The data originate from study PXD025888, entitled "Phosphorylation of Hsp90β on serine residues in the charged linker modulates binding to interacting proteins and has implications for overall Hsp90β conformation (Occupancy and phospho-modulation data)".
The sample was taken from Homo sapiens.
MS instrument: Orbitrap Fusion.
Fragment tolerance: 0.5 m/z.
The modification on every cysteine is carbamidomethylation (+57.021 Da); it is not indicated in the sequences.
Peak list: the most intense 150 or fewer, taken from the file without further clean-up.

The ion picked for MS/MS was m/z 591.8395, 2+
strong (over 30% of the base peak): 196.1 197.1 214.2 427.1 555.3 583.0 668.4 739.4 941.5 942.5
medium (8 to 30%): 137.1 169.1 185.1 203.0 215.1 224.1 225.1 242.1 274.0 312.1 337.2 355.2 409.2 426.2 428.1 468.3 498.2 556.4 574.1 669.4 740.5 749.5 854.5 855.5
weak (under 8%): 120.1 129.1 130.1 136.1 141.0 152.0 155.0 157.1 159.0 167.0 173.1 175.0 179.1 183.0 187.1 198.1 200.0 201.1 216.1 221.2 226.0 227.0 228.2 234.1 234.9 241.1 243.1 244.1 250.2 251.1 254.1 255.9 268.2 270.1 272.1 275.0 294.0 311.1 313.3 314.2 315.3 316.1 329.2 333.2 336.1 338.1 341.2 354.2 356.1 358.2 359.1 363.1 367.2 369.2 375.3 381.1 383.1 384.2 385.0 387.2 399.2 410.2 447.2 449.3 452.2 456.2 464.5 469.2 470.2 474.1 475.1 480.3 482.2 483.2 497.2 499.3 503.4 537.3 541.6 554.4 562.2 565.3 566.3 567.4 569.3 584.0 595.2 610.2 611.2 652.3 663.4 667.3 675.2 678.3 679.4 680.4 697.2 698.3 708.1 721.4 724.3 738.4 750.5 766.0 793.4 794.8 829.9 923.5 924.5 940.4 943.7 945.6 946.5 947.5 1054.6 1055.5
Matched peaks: 185.1 (y1 +R(+10)), 355.2 (y3 +IG), 468.3 (y4 +I), 555.3 (y5 +S), 668.4 (y6 +I), 739.4 (y7 +A), 854.5 (y8 +D), 941.5 (y9 +S), 1054.6 (y10 +L), 329.2 (b3 +QLS), 337.2 (y3-H2O), 537.3 (y5-H2O), 311.1 (b3-H2O), 312.1 (b3-NH3), 426.2 (b4-H2O), 427.1 (b4-NH3), 497.2 (b5-H2O), 498.2 (b5-NH3), 610.2 (b6-H2O), 698.3 (b7-NH3), 214.2 (a2), 224.1 (b2-H2O or y2-H2O), 242.1 (y2 or b2), 583.0 (prec-H2O 2+), 356.1 (y3 13C), 428.1 (b4-NH3 13C), 469.2 (y4 13C), 499.3 (b5-NH3 13C), 556.4 (y5 13C), 669.4 (y6 13C), 740.5 (y7 13C), 855.5 (y8 13C), 942.5 (y9 13C), 1055.5 (y10 13C)
Best candidate: QLSDAISIIGR(+10)
Conf.: 99%
Modifications: a heavy SILAC label on R11 | Elemental formula: C44[13C]6H89N11[15N]4O17 | Error: +0.1 ppm | Explained intensity: 57% | Bond coverage: 9 of 10 | Species: Homo sapiens | Neutral mass: 1181.664 Da | Residues the ladder does not order: I9-G10